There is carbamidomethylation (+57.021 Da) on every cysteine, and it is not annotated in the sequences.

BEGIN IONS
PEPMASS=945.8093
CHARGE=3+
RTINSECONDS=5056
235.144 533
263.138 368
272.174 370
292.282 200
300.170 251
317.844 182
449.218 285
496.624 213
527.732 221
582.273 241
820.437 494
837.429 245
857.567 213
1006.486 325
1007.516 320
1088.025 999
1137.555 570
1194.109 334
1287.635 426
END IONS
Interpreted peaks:
m/z 1088.025: y17^2+
m/z 1137.555: y18^2+
m/z 235.144: a2
m/z 820.437: y13^2+
m/z 272.174: int. WL-CO
m/z 263.138: b2
m/z 1194.109: y19^2+
m/z 1006.486: y16^2+
m/z 449.218: b3
m/z 300.170: int. WL
Interpretation: YVWLVYEQDRPLK(+42.01)CDEPILSNR 0.90
Molecular formula: C128H195N33O38S
Error: -0.0 ppm
Matched intensity: 67%
Bond coverage: 6 of 21
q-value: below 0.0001
From protein: Phosphatidylethanolamine-binding protein 1 (PEBP1, P30086)
Position in protein: 120-141
Observed mass: 2834.406 Da
Residues whose order the peaks leave open: Y1-V2, E7-D9, R10-R22

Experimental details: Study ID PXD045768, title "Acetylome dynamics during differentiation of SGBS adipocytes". Sampled organism(s): Homo sapiens. Experimental condition: strain: SGBS; material: differentiating adipocytes (cells); treatment: adipogenic differentiation; extract: acetyl-lysine immunoaffinity enriched peptides. Digested with trypsin. Instrument: Q Exactive HF.